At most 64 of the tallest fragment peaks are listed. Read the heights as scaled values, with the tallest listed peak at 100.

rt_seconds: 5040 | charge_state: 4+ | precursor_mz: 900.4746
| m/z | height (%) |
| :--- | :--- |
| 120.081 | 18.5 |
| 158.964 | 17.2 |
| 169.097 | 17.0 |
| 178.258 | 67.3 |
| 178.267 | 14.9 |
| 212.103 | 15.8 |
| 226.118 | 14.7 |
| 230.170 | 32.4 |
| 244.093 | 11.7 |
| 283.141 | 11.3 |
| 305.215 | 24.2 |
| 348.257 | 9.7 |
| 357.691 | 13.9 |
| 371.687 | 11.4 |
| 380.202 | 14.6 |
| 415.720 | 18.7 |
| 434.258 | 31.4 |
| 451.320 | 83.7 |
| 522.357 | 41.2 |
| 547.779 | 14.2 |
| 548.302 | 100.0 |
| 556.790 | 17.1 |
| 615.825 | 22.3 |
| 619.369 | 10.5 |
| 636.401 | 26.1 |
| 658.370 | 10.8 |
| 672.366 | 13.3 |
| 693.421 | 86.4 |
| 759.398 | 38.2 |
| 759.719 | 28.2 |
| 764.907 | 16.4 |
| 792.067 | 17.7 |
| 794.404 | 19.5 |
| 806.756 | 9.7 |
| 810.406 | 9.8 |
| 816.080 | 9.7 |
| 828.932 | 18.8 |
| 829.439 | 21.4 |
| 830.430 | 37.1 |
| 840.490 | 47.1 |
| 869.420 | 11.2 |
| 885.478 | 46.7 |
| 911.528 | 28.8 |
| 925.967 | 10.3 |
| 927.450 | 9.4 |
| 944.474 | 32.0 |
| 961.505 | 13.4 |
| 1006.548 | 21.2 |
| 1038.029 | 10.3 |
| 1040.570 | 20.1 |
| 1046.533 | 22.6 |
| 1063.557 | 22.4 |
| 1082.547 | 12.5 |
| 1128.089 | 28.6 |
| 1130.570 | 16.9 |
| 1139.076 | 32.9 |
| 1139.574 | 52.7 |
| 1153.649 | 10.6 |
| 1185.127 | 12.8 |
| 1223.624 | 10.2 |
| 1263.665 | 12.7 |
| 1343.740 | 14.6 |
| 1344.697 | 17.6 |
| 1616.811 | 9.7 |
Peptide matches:
- EESGK(tmtpro)MQGTLEDQIISANPLLEAFGNAK(tmtpro) - good
From protein: Myosin-8 (Myh8, P13542)
Location: 210-237
Taxon: Mus musculus
Order not shown by the fragments: E1-Q7, G8-Q13, I15-L20
Identified fragments: 451.320 = y1 +K(tmtpro); 522.357 = y2 +A; 636.401 = y3 +N; 693.421 = y4 +G; 840.490 = y5 +F; 911.528 = y6 +A; 1040.570 = y7 +E; 1153.649 = y8 +L; 547.779 = b7++; 869.420 = b13++; 925.967 = b14++ +I; 1223.624 = b20++; 1344.697 = b22++ +LE; 619.369 = y3-NH3; 283.141 = internal ANP; 120.081 = immonium F; 305.215 = intact tag

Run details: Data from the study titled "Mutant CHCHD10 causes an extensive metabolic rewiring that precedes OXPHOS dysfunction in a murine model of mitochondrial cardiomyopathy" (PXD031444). Organism(s): Mus musculus. Sample conditions: material: heart. Protein digestion was performed with trypsin. The instrument in this experiment was Orbitrap Fusion Lumos; ions were fragmented by HCD.